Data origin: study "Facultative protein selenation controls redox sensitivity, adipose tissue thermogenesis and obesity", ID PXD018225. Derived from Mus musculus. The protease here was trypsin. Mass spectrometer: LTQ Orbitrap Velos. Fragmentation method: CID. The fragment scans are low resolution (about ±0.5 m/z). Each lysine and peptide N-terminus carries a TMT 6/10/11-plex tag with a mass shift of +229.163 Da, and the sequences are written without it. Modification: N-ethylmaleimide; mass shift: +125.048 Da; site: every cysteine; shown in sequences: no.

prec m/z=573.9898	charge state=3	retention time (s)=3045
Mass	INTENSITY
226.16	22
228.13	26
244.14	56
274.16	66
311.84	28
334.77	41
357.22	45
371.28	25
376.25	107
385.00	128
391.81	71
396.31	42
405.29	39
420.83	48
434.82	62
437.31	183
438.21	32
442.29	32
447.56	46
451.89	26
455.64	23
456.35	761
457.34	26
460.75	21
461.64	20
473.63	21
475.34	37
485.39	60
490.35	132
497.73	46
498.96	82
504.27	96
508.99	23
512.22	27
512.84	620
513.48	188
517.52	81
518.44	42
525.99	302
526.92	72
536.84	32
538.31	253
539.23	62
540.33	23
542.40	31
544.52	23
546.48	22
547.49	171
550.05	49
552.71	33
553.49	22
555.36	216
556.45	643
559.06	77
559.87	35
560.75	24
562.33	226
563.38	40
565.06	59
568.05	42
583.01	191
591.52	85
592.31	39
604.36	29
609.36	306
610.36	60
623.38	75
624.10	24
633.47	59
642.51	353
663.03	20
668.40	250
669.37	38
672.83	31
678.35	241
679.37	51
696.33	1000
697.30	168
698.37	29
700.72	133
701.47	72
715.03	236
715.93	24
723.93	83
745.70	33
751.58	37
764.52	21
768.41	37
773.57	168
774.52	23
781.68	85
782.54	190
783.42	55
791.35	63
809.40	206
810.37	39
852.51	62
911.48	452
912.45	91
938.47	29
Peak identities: y(2) at 274.16; y(3) at 437.31; y(4) at 538.31; y(5) at 609.36; y(6) at 696.33; y(7) at 809.40; y(7)++ at 405.29; y(8) at 938.47; b(3) at 555.36; b(4) at 668.40; b(5) at 782.54; b(6) at 911.48; b(7)++ at 512.84; b(8)++ at 556.45; b(10)++ at 642.51; b(11)++ at 723.93; b(12)++ at 773.57; y(6)-H2O at 678.35; b(8)-H2O++ at 547.49; b(9)-H2O++ at 583.01; b(11)-H2O++ at 715.03; b(6)++ or b(2) at 456.35; y(3) iso1 at 438.21; y(4) iso1 at 539.23; y(5) iso1 at 610.36; b(4) iso1 at 669.37; y(6) iso1 at 697.30; b(5) iso1 at 783.42; y(7) iso1 at 810.37; b(6) iso1 at 912.45
Proposed peptide: EPVLNEISATYVR (very strong, 99%)
Formula: C74[13C]4H127N18[15N]O24
Precursor error: +4.1 ppm
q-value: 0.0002
Source protein: Nicotinamide/nicotinic acid mononucleotide adenylyltransferase 3 (Nmnat3, Q99JR6)
Protein positions: 193-205
Protein's organism: Mus musculus
Precursor neutral mass: 1718.948 Da